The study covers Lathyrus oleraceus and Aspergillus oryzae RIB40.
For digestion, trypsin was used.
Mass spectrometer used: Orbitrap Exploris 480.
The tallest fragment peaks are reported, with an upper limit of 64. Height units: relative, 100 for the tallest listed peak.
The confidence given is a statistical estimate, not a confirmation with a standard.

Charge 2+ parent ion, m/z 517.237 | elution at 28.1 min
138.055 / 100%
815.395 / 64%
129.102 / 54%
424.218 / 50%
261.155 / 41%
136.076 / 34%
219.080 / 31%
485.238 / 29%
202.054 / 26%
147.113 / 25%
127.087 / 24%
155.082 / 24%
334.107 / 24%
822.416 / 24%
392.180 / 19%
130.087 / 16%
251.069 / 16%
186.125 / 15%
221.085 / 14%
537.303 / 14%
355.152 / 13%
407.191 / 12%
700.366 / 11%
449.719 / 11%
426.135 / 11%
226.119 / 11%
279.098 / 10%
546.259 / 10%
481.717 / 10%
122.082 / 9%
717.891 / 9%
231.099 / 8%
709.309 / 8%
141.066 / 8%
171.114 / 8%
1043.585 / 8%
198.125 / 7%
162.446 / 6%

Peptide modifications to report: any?
Yes, list oxidation on M2.

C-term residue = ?
Lysine, written K.

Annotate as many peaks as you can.
y1-H2O 129.102; y1-NH3 130.087; immonium Y 136.076; y1 147.113; b2-CH4SO 155.082; b2 219.080; y2 261.155; internal-DY 279.098; b3 334.107; internal-DYI 392.180; y3-NH3 407.191; y3 424.218; internal-M[+15.9949]DY 426.135; y7-CH4SO^2 449.719; y7^2 481.717; prec-CH4SO^2 485.238; y4 537.303; b5-CH4SO 546.259; y5 700.366; y6 815.395

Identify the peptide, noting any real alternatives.
AM[+15.9949]DYIYNK [99%]

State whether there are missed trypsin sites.
Missed cleavages: none.

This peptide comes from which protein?
DNA, SC009 (AO090009000471, Q2UU40, Aspergillus oryzae), residues 351 to 358.